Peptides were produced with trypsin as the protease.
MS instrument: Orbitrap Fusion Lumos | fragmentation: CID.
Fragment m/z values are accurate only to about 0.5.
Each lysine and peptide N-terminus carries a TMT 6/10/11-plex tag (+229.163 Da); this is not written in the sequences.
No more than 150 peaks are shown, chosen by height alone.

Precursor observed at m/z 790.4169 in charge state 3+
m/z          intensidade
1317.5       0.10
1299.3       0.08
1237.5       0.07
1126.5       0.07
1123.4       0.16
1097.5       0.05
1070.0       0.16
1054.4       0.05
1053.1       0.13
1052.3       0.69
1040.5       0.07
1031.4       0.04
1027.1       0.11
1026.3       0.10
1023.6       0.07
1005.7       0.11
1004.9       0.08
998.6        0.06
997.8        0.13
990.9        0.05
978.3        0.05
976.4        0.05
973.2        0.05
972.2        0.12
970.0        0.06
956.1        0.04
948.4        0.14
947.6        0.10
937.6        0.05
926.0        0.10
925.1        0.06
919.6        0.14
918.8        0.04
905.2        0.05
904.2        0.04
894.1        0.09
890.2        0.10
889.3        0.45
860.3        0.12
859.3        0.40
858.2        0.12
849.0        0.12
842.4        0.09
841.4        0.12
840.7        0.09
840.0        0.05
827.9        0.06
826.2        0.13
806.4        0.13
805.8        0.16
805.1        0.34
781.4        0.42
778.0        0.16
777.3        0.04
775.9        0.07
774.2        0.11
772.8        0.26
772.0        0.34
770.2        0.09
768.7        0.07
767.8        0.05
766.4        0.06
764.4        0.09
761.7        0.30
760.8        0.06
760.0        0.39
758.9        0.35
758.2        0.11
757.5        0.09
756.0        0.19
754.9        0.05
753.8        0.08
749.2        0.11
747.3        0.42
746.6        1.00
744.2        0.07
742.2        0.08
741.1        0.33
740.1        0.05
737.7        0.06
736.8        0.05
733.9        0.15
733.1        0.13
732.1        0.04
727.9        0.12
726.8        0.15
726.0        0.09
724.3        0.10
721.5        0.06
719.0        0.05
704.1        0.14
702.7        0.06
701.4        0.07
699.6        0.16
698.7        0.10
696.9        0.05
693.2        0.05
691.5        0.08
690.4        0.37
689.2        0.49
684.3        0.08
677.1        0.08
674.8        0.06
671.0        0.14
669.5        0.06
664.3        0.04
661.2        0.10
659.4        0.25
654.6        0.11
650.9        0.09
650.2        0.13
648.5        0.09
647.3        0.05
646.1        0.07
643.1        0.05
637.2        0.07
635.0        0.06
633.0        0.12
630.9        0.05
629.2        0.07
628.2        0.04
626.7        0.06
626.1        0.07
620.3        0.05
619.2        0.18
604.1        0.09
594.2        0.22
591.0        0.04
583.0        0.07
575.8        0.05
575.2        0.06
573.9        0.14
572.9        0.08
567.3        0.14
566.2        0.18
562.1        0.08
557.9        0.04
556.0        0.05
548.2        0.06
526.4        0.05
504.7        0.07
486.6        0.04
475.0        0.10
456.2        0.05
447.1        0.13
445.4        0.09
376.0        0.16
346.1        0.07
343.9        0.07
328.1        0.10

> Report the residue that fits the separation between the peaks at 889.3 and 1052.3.
The residue matching the gap of 163.0 is tyrosine (Y), residue mass 163.1.

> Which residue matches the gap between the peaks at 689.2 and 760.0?
The match is alanine (A): gap 70.8, residue mass 71.0.

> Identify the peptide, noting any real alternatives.
NGFLEVYPFTLVADVNADR
Estimated confidence: near certain
Alternatives: none

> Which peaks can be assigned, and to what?
m/z 475.0: y4+
m/z 689.2: y6+
m/z 760.0: y7+
m/z 859.3: y8+
m/z 486.6: y9++
m/z 1317.5: y12+
m/z 659.4: y12++
m/z 741.1: y13++
m/z 548.2: b3+
m/z 661.2: b4+
m/z 889.3: b6+
m/z 1052.3: b7+
m/z 756.0: b11++
m/z 805.1: b12++
m/z 948.4: b15++
m/z 781.4: y14-H2O++
m/z 860.3: y8+ isotope
m/z 890.2: b6+ isotope
m/z 1053.1: b7+ isotope

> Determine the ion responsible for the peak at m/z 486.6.
m/z 486.6, ion y9++, the last 9 residues (LVADVNADR), charge 2+.

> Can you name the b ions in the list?
b3, b4, b6, b7, b11, b12 and b15.